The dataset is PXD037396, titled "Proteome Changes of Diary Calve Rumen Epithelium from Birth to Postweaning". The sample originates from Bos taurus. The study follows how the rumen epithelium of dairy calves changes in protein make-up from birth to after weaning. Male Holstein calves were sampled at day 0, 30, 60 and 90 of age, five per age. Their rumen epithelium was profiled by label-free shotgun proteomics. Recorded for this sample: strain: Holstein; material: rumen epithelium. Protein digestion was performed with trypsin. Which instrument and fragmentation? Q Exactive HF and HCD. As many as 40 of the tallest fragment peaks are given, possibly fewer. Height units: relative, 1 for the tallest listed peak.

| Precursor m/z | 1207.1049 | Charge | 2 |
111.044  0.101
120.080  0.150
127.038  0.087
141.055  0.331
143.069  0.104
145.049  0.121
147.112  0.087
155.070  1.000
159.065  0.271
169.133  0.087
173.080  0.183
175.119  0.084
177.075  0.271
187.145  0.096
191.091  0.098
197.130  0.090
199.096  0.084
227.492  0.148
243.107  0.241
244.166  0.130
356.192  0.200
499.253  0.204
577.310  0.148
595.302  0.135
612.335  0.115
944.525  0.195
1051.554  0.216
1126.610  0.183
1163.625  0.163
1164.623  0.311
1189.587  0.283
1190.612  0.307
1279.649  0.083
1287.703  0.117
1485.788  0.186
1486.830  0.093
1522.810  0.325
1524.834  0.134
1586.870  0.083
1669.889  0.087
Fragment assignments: immonium F 120.08 | y1 147.11 | b2 243.11 | y2 244.17 | b3 356.19 | y9 1126.61 | y13 1522.81 | y14 1669.89
Interpretation: NQLMEQFPGIEPWLNQIMPK 90%
Mods: none
Mass error: -0.7 ppm
Organism: Bos taurus
Observed mass: 2412.195 Da
Stretches of unproven order: N1-Q2, M4-Q6, P8-E11, P12-M18